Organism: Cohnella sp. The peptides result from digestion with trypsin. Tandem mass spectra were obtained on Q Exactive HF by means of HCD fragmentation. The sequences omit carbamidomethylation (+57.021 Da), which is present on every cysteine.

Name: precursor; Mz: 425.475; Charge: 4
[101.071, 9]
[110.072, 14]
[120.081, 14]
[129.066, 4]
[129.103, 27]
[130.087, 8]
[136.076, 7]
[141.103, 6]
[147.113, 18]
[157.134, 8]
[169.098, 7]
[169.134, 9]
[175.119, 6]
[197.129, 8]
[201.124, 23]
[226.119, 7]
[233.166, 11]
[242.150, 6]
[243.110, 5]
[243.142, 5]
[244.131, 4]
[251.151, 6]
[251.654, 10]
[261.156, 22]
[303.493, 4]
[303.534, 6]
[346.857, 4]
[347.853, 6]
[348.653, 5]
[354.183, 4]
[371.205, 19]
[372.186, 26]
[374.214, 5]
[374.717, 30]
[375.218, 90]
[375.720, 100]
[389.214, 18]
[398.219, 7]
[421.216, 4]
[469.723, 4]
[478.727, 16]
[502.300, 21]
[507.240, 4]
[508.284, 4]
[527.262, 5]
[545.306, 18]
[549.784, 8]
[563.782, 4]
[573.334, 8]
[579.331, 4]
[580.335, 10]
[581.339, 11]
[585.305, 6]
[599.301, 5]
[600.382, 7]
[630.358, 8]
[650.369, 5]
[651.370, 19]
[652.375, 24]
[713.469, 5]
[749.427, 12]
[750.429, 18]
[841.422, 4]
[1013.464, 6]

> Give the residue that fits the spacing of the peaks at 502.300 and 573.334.
The spacing of 71.034 matches alanine (A), whose residue mass is 71.037.

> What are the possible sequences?
LFHEKDADLGALQNK
Estimated probability: 99%

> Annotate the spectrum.
y1-H2O at 129.103, y3-NH3 at 372.186, y4 at 502.300, y3-H2O at 371.205, y3 at 389.214, y1 at 147.113, b8++ at 478.727, immonium F at 120.081, immonium H at 110.072, a2 at 233.166, y4++ at 251.654, immonium Q at 101.071, y5 at 573.334, y6 at 630.358, y1-NH3 at 130.087, b3 at 398.219, LGA internal at 242.150, b11++ at 599.301, b4 at 527.262, y4-NH3++ at 243.142, b7++ at 421.216, b10++ at 563.782, b8-H2O++ at 469.723, b7 at 841.422, y2-NH3 at 244.131